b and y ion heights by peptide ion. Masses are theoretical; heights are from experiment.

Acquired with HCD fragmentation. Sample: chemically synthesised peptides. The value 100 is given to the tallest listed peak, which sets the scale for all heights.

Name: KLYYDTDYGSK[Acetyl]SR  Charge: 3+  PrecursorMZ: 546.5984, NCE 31
175.119	4	y1+
216.632	3	y3++
242.186	3	b2+
260.148	5	y4++
262.151	13	y2+
288.659	3	y5++
370.190	8	y6++
392.697	1	b6++
405.250	9	b3+
432.257	16	y3+
519.289	29	y4+
568.313	7	b4+
576.310	100	y5+
683.340	14	b5+
739.373	26	y6+
784.388	5	b6+
854.400	6	y7+
899.415	59	b7+
955.448	1	y8+
1062.478	2	b8+
1119.499	1	b9+

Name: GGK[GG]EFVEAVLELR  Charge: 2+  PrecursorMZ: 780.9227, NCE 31
175.119	11	y1+
288.203	24	y2+
357.188	74	b3+
417.246	19	y3+
486.231	38	b4+
530.330	31	y4+
629.398	21	y5+
633.299	27	b5+
700.435	44	y6+
723.901	37	y11++
732.367	24	b6+
752.412	9	y12++
829.478	96	y7+
861.410	8	b7+
928.546	80	y8+
932.447	7	b8+
1031.516	8	b9+
1075.615	100	y9+
1144.600	3	b10+
1204.657	73	y10+
1273.642	2	b11+

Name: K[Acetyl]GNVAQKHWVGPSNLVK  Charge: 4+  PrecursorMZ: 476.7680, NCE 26
147.113	15	y1+
228.134	6	b2+
246.181	5	y2+
256.645	5	b5++
329.200	18	y6++
342.177	11	b3+
357.711	13	y7++
364.530	18	b9+++
397.552	14	b10+++
416.560	11	b11+++
441.246	27	b4+
448.911	7	b12+++
453.251	27	b8++
473.308	5	y4+
512.283	6	b5+
515.936	9	b14+++
546.291	36	b9++
560.340	16	y5+
568.814	3	y10++
578.653	16	y16+++
595.825	13	b10++
624.336	14	b11++
632.862	7	y11++
657.393	35	y6+
696.891	6	y12++
714.414	100	y7+
732.410	6	y13++
773.400	30	b14++
813.483	10	y8+
829.942	11	b15++
999.562	2	y9+

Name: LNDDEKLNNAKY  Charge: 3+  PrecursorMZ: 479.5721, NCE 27
182.081	13	y1+
228.134	23	b2+
310.176	13	y2+
343.161	3	b3+
381.213	5	y3+
425.743	4	y7++
458.188	3	b4+
490.264	22	y8++
495.256	8	y4+
547.777	15	y9++
605.291	62	y10++
609.299	11	y5+
662.312	100	y11++
715.326	4	b6+
722.383	10	y6+
850.478	3	y7+